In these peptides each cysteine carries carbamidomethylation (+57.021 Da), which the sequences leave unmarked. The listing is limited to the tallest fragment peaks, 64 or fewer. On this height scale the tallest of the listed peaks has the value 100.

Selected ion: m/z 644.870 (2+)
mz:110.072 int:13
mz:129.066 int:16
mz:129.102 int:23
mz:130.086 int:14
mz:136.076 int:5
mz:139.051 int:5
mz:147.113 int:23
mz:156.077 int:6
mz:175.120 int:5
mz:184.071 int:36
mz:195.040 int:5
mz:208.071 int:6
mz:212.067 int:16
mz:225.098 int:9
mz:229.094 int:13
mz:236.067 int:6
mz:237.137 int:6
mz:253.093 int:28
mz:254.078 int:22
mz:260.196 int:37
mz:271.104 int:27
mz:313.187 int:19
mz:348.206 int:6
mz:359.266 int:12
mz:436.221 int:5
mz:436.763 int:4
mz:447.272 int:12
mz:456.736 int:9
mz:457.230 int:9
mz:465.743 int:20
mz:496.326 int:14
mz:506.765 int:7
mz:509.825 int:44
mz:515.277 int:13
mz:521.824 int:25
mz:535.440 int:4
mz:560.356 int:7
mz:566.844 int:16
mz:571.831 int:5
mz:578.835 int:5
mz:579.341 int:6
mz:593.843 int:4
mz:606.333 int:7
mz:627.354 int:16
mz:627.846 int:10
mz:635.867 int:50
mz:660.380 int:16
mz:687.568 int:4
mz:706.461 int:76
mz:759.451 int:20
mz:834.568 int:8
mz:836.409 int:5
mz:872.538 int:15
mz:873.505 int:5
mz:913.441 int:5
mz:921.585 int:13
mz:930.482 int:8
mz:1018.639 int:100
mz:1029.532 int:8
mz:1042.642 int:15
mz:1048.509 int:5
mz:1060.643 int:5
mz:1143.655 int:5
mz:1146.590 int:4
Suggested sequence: (+42.01)-NNPSKPLHVIK
Certainty: near certain, 99%
Formula: C58H97N17O16
From protein: WD repeat-containing protein 1 (WDR1, O75083)
Taxon: Homo sapiens
Precursor neutral mass: 1287.725 Da
Fragment annotation: y1 +K (147.11) | y2 +I (260.20) | y3 +V (359.27) | y4 +H (496.33) | y6 +PL (706.46) | y8 +SK (921.59) | y9 +P (1018.64) | y9²⁺ (509.83) | y10²⁺ +N (566.84) | b2 +(+42.01)-NN (271.10) | b8 (930.48) | b8²⁺ (465.74) | b9²⁺ +V (515.28) | y1-H2O (129.10) | y1-NH3 (130.09) | b2-H2O (253.09) | b2-NH3 (254.08) | b8-H2O²⁺ (456.74) | b8-NH3²⁺ (457.23) | b9-NH3²⁺ (506.77) | a1 (129.07) | parent-H2O²⁺ (635.87) | internal HV (237.14) | internal PSK (313.19) | internal PLH (348.21) | internal PLHV (447.27) | internal PLHVI (560.36) | internal PSKPLH (660.38) | H immonium (110.07)

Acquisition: The sample analysed here came from Homo sapiens. The digest was prepared with trypsin. Fragmented using HCD.